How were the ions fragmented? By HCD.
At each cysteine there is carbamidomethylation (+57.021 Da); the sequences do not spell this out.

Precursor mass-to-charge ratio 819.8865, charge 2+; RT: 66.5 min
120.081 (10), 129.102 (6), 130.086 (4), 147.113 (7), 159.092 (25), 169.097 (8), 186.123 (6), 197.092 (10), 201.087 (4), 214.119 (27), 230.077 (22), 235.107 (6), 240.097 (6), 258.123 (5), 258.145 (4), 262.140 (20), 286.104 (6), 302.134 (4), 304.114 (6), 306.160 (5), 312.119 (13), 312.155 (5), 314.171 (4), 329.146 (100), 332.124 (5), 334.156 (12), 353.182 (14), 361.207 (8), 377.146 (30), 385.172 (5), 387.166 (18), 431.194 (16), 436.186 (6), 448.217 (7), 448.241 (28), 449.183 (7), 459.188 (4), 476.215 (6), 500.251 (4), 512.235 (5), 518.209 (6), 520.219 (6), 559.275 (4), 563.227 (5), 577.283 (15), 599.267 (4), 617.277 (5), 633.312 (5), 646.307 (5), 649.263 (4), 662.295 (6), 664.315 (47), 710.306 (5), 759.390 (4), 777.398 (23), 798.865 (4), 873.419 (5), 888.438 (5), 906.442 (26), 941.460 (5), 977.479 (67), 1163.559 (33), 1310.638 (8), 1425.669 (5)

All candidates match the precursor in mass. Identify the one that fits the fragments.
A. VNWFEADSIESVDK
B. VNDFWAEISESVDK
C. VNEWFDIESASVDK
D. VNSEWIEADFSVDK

B (VNDFWAEISESVDK).

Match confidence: 0.99
Ions assigned:
imm F: 120.081
y1-18: 129.102
y1-17: 130.086
y1: 147.113
imm W: 159.092
a2: 186.123
b2-17: 197.092
int. AE: 201.087
b2: 214.119
int. ND: 230.077
int. WA: 258.123
y2: 262.140
int. SES-18: 286.104
int. SVD: 302.134
int. SES: 304.114
int. FW-28: 306.160
b3-17: 312.119
int. AEI: 314.171
b3: 329.146
int. FW: 334.156
y3: 361.207
int. NDF: 377.146
int. WAE: 387.166
a4: 448.217
y4: 448.241
int. DFW: 449.183
b4-17: 459.188
b4: 476.215
int. WAEI: 500.251
int. DFWA: 520.219
y5-18: 559.275
int. NDFW: 563.227
y5: 577.283
y6-18: 646.307
b5: 662.295
y6: 664.315
y7-18: 759.390
y7: 777.398
y8-18: 888.438
y8: 906.442
y9: 977.479
y10: 1163.559
y11: 1310.638